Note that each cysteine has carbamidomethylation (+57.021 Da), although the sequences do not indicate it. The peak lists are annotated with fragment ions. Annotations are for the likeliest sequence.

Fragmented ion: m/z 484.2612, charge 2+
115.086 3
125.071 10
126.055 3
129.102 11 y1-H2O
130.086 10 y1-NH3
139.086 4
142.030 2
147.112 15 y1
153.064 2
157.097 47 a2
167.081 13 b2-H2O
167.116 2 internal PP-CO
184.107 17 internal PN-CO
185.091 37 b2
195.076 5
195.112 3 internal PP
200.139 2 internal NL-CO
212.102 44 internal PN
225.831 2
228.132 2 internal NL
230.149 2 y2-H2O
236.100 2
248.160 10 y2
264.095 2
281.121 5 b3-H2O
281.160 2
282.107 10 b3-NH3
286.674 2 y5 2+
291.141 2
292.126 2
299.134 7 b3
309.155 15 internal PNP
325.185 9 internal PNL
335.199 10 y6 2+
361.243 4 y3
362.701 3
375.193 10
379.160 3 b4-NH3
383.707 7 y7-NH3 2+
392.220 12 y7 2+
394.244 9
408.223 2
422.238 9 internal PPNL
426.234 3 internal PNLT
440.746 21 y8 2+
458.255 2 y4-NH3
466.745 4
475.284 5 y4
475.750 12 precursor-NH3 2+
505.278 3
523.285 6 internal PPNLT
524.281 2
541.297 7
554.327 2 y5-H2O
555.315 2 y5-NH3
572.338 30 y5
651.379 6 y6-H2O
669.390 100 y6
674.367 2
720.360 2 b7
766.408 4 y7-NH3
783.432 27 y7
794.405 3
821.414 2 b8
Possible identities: {"SPNPPNLTK": "high, 99%"}
PTMs: none
Calculated mass: 966.5134 Da
Precursor mass error: -5.8 ppm
Intensity explained: 86%
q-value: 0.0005
Observed mass: 966.508 Da
Specificity: one end was not made by the enzyme
Residues whose order the peaks leave open: none

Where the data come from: Sample species: Homo sapiens. The sample: strain: Expi293F; material: purified recombinant PBAF complex bound to acetylated nucleosome; treatment: DSS cross-linking with ADP-BeF3. Digestion: trypsin. Instrument: Q Exactive (fragmentation by HCD).